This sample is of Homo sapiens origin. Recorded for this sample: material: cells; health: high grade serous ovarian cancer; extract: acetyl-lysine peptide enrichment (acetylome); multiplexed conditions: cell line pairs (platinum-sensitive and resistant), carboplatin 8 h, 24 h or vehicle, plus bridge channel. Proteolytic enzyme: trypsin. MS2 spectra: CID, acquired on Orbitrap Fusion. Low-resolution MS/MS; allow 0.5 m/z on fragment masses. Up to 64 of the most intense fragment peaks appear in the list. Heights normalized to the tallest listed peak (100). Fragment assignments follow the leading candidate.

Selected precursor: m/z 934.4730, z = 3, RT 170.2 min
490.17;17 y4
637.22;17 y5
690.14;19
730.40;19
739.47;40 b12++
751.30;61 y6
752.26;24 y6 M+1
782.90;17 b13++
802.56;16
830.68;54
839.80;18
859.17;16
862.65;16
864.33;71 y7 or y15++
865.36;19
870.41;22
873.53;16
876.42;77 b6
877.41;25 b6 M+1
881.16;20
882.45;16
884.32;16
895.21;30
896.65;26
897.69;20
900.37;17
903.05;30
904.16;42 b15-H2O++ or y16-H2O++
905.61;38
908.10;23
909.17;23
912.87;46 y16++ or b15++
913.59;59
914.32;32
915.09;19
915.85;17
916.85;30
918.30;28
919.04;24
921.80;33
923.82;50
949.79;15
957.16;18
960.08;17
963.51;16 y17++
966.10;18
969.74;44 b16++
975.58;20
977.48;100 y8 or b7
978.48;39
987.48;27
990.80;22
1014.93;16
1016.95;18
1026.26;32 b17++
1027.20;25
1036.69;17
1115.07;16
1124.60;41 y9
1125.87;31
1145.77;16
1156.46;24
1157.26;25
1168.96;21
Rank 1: [TMT6plex]-SELMSVTPNTGMSLFIINFEEGR - 90%
PTMs: a TMT 6/10/11-plex tag on the N-terminus | Calculated monoisotopic mass: 2800.3978 Da | Intensity explained: 37% | Backbone bonds with an ion: 8 of 22 | Protein match: Fructose-2,6-bisphosphatase TIGAR (TIGAR, Q9NQ88) | Measured neutral mass: 2800.397 Da | Order taken from the database: S1-V6, T7-M12, F15-I16, E20-R23